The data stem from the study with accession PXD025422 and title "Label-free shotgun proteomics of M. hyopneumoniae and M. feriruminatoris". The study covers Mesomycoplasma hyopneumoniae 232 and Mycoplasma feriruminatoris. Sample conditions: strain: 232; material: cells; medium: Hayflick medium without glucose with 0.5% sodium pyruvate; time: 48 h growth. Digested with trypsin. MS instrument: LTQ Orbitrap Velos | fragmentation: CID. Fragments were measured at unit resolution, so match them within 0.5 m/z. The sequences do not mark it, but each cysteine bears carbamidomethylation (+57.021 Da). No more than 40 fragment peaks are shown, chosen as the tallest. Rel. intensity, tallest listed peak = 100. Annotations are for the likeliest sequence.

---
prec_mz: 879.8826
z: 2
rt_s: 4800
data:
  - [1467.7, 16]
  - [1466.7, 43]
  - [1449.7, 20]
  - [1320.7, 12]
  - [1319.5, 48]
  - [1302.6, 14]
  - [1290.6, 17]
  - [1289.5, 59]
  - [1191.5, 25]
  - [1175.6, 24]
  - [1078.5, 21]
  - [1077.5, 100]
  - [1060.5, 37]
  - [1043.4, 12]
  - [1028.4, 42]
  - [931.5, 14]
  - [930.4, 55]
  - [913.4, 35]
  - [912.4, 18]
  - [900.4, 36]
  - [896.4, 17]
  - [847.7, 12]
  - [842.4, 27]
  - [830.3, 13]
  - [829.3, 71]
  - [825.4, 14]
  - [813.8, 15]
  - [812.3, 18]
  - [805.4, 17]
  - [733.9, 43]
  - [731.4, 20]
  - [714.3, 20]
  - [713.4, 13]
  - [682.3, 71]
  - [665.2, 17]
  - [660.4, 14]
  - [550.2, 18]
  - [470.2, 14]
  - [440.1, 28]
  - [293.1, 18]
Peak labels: 293.1 (y2 +CN), 440.1 (y3 +F), 682.3 (y5 +NQ), 829.3 (y6 +F), 900.4 (y7 +A), 1028.4 (y8 +Q), 1175.6 (y9 +M(ox)), 1289.5 (y10 +N), 470.2 (b4), 731.4 (b6 +NM(ox)), 930.4 (b8 +QA), 1077.5 (b9 +F), 1191.5 (b10 +N), 1319.5 (b11 +Q), 1466.7 (b12 +F), 550.2 (y4-H2O), 665.2 (y5-NH3), 812.3 (y6-NH3), 713.4 (b6-H2O), 714.3 (b6-NH3), 842.4 (b7-NH3), 912.4 (b8-H2O), 913.4 (b8-NH3), 1060.5 (b9-NH3), 1302.6 (b11-NH3), 1449.7 (b12-NH3), 830.3 (y6 M+1), 931.5 (b8 M+1), 1078.5 (b9 M+1), 1290.6 (y10 M+1), 1320.7 (b11 M+1), 1467.7 (b12 M+1)
Rank 1: ELNINM(ox)QAFNQFCN
Estimated probability: 99%
PTMs: oxidation on M6; Formula: C74H111N21O25S2; Error: +0.3 ppm; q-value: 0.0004; Protein: Uncharacterized protein (mhp537, Q600B9); Cleavage: one end was not made by the enzyme